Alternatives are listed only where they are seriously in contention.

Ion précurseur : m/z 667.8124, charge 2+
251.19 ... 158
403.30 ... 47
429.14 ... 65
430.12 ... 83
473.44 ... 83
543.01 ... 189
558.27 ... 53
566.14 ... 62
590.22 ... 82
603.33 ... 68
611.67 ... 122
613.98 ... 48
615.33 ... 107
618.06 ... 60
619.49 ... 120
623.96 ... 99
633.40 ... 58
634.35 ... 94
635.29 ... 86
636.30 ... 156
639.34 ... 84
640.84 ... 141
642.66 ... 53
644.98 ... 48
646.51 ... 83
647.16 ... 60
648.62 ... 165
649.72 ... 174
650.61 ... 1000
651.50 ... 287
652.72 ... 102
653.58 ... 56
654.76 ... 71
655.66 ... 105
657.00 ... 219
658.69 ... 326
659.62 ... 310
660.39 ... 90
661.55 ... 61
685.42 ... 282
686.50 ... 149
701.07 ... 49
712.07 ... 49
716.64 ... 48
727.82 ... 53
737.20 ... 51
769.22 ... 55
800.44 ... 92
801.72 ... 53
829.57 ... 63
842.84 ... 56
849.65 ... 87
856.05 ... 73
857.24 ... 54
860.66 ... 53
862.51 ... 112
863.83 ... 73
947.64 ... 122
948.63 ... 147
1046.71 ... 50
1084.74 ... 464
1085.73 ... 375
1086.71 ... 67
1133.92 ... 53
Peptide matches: {"LHHFDPDYYK": "very strong, 99%"}
Molecular formula: C64H83N15O17; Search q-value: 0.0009; Protein match: Eukaryotic translation initiation factor 3 subunit I (TRIP1-1, D8SYB1); Location: 312-321; Species: Selaginella moellendorffii
Annotated peaks: 473.44 -> y3 +YYK; 685.42 -> y5 +PD; 800.44 -> y6 +D; 947.64 -> y7 +F; 1084.74 -> y8 +H; 543.01 -> y8^2+; 611.67 -> y9^2+ +H; 251.19 -> b2 +LH; 650.61 -> b5 +HFD; 862.51 -> b7 +PD; 658.69 -> precursor-H2O^2+; 651.50 -> b5 isotope; 686.50 -> y5 isotope; 1085.73 -> y8 isotope

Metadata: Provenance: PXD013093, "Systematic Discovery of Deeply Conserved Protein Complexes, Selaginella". Sample source (organism): Selaginella moellendorffii. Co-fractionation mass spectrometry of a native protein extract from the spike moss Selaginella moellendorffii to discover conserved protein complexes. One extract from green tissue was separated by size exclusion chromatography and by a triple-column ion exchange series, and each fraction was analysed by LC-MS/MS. Recorded for this sample: run type: fraction series; material: green tissue; extract: native protein extract, size exclusion chromatography; fraction: SEC fraction 12. Proteolysis: trypsin. The spectra were recorded on Orbitrap Fusion Lumos. MS2 resolution: low (0.5 m/z tolerance).